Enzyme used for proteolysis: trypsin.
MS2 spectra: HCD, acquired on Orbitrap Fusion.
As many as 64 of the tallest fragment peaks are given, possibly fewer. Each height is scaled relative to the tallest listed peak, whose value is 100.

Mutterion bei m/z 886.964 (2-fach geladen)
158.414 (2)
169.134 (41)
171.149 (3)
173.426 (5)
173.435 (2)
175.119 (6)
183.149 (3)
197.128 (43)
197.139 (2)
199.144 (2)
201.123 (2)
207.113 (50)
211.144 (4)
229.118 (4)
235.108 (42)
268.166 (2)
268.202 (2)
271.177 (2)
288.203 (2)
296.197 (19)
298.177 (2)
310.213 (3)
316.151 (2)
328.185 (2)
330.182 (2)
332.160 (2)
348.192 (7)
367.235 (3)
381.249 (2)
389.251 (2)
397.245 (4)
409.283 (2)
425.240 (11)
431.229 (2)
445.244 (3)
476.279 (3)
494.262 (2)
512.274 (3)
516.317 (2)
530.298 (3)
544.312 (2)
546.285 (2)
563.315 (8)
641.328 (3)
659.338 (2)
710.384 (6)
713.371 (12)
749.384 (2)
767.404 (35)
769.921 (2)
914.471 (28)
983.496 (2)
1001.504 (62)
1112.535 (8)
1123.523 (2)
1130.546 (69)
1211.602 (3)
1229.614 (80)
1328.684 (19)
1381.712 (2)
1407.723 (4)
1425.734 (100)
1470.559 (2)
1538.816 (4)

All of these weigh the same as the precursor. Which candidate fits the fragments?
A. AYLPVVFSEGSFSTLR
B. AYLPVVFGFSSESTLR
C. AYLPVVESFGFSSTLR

AYLPVVESFGFSSTLR, candidate C. Series b and y, matched ions: 18 for A, 16 for B and 20 for C.

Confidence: 99%
Fragment ions: internal PV-CO = 169.134, internal VV-CO = 171.149, y1 = 175.119, internal LP-CO = 183.149, internal PV = 197.128, internal VV = 199.144, internal VE-CO = 201.123, a2 = 207.113, internal LP = 211.144, internal VE = 229.118, b2 = 235.108, y2-NH3 = 271.177, y2 = 288.203, internal PVV = 296.197, internal LPV = 310.213, internal VES = 316.151, internal VVE = 328.185, b3-H2O = 330.182, b3 = 348.192, y3 = 389.251, internal LPVV = 409.283, internal PVVE = 425.240, b4 = 445.244, y4 = 476.279, internal PVVES = 512.274, a5 = 516.317, b5 = 544.312, y5-NH3 = 546.285, y5 = 563.315, internal PVVESF = 659.338, y6 = 710.384, y13^2 = 713.371, y7 = 767.404, y14^2 = 769.921, y8 = 914.471, y9-H2O = 983.496, y9 = 1001.504, y10-H2O = 1112.535, y10 = 1130.546, y11-H2O = 1211.602, y11 = 1229.614, y12 = 1328.684, y13-H2O = 1407.723, y13 = 1425.734, y14 = 1538.816